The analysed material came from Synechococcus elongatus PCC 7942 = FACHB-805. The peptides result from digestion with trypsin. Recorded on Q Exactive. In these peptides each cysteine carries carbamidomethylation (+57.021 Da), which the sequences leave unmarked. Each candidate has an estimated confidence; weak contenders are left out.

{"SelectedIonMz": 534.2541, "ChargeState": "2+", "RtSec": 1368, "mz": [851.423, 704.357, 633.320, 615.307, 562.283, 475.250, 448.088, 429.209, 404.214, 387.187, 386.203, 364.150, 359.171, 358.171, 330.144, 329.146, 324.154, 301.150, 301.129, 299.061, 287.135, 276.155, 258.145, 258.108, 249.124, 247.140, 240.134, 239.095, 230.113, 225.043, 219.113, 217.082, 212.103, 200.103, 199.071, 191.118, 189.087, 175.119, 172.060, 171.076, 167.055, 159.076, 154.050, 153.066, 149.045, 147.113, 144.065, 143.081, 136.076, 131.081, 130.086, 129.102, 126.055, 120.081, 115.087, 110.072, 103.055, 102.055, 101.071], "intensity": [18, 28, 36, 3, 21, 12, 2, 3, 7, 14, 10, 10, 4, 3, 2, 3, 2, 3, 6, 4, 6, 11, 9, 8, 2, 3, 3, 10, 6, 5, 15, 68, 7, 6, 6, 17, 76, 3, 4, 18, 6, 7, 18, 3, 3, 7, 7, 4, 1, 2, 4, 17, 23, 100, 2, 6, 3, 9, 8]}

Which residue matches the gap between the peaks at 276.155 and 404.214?
The peaks are 128.059 apart, matching glutamine (Q) with residue mass 128.059.

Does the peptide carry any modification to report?
No, none to report.

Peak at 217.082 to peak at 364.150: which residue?
The gap comes to 147.068. The residue that fits is phenylalanine (F), residue mass 147.068.

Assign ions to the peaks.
{"y1 +K": 147.11, "y2 +E": 276.16, "y3 +Q": 404.21, "y4 +A": 475.25, "y5 +S": 562.28, "y6 +A": 633.32, "y7 +A": 704.36, "y8 +F": 851.42, "b2 +SE": 217.08, "b3 +F": 364.15, "y1-H2O": 129.10, "y1-NH3": 130.09, "y2-H2O": 258.15, "y3-H2O": 386.20, "y3-NH3": 387.19, "y6-H2O": 615.31, "b2-H2O": 199.07, "a2": 189.09, "internal AA-CO": 115.09, "internal AS-CO": 131.08, "internal AA": 143.08, "internal AS": 159.08, "internal FA-CO": 191.12, "internal AQ": 200.10, "internal AAS-H2O": 212.10, "internal FA": 219.11, "internal AAS": 230.11, "internal QE": 258.11, "internal SAQ": 287.14, "internal AASA": 301.15, "internal AQE": 329.15, "internal ASAQ": 358.17, "imm Q": 101.07, "imm E": 102.06, "imm F": 120.08}

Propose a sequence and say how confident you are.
{"SEFAASAQEK": 0.99}